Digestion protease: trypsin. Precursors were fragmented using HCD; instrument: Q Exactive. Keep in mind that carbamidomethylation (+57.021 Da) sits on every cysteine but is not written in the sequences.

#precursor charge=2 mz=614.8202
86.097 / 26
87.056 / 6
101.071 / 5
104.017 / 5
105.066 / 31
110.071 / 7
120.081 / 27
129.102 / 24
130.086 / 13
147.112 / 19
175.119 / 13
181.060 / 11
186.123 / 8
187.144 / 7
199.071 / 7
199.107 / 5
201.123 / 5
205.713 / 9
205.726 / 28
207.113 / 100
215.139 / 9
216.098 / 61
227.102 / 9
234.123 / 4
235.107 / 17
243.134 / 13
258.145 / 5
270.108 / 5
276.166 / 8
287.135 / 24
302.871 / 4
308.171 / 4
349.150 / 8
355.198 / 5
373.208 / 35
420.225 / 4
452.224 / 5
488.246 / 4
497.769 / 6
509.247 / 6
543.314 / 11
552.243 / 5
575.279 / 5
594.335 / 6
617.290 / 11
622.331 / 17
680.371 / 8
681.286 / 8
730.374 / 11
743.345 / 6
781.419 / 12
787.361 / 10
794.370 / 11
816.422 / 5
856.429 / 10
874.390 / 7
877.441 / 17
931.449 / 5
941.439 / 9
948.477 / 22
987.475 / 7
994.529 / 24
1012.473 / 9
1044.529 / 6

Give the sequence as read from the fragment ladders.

The precursor is at m/z 614.8202, its charge is 2+, and its neutral mass is 1227.626 Da.

The y series is read from the C-terminus and starts from water plus a proton (19.018):
y1 147.112: +128.094 = K
y3 373.208: +226.096 = maybe E + P; order not shown
y5 543.314: +170.106 = maybe A + V, or G + L/I; order not shown
y6 680.371: +137.057 = H
y7 781.419: +101.048 = T
y(n) 994.529: +213.110 = maybe G + R, or N + V; order not shown
From the last y ion to the whole peptide (MH+): 234.10 = maybe A + Y, or F + S, or H + P; order not shown

b-ion ladder, read starting at the N-terminus, from a single proton (1.007):
b2 235.107: +234.100 = maybe A + Y, or F + S, or H + P; order not shown
b(n) 349.150: +114.043 = perhaps N, or G + G
b(n) 743.345: +394.195 = a gap (residues unknown)
b(n) 856.429: +113.084 = L/I
Taking water and the last b ion from MH+ leaves 354.19 = a gap (residues unknown)

Between the cleavages of b 349.150 and y 781.419, by the precursor mass: 99.07 = V
Between the cleavages of b 743.345 and y 543.314, by the precursor mass: 57.02 = G

From these steps alone: (234.100 Da)(114.043 Da)VTHGL(226.096 Da)K. Each L may be isoleucine.

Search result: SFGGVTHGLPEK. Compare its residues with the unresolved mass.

234.100: SF, 234.100 by calculation
114.043: GG, 114.043 by calculation
226.096: PE, 226.095 by calculation
Total: 1227.625 Da calculated, 1227.626 Da from the precursor.

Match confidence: high, 99%
Marked peaks:
y1	147.112
y3	373.208
y5	543.314
y6	680.371
y7	781.419
y10	994.529
y10 2+	497.769
b2	235.107
b4	349.150
b8	743.345
b9	856.429
y1-H2O	129.102
y1-NH3	130.086
y2-H2O	258.145
y3-H2O	355.198
a2	207.113
int PE-CO	199.107
int VT	201.123
int PE	227.102
int HGL	308.171
imm(L/I)	86.097
imm(H)	110.071
imm(F)	120.081
Likely co-fragmented peptide: LEISPDSSPER, charge 2, m/z 615.30; its peaks: y1 175.119, b2 243.134, y4 488.246, y5 575.279, y7 787.361, y8 874.390, y9 987.475